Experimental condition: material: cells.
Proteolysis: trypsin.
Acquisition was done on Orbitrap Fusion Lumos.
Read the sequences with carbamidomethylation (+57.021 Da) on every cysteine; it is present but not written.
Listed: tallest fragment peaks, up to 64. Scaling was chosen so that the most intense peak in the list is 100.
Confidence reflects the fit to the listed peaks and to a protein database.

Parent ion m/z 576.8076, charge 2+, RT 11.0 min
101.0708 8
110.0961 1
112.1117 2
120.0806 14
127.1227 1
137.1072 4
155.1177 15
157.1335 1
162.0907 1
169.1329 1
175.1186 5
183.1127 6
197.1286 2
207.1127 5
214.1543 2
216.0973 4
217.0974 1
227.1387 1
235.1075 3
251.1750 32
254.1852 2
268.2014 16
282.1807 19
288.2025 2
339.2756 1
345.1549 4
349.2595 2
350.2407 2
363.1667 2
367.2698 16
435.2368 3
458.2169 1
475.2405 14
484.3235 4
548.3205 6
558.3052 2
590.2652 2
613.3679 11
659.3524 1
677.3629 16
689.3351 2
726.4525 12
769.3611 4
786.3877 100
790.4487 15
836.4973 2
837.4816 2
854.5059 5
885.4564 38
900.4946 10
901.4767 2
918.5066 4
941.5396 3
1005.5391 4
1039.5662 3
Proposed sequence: FSQIELM(ox)LR, 99%
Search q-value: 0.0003 | Precursor neutral mass: 1151.601 Da | Order not fixed by the main ion series: none
Ion assignments: 101.0708 -> Imm-Q, 120.0806 -> Imm-F, 175.1186 -> y(1), 207.1127 -> a(2), 217.0974 -> b(2)-H2O, 235.1075 -> b(2), 288.2025 -> y(2), 345.1549 -> b(3)-H2O, 363.1667 -> b(3), 435.2368 -> y(3), 484.3235 -> y(4)-CH4SO, 548.3205 -> y(4), 613.3679 -> y(5)-CH4SO, 659.3524 -> y(5)-H2O, 677.3629 -> y(5), 726.4525 -> y(6)-CH4SO, 790.4487 -> y(6), 854.5059 -> y(7)-CH4SO, 900.4946 -> y(7)-H2O, 901.4767 -> y(7)-NH3, 918.5066 -> y(7), 941.5396 -> y(8)-CH4SO, 1005.5391 -> y(8)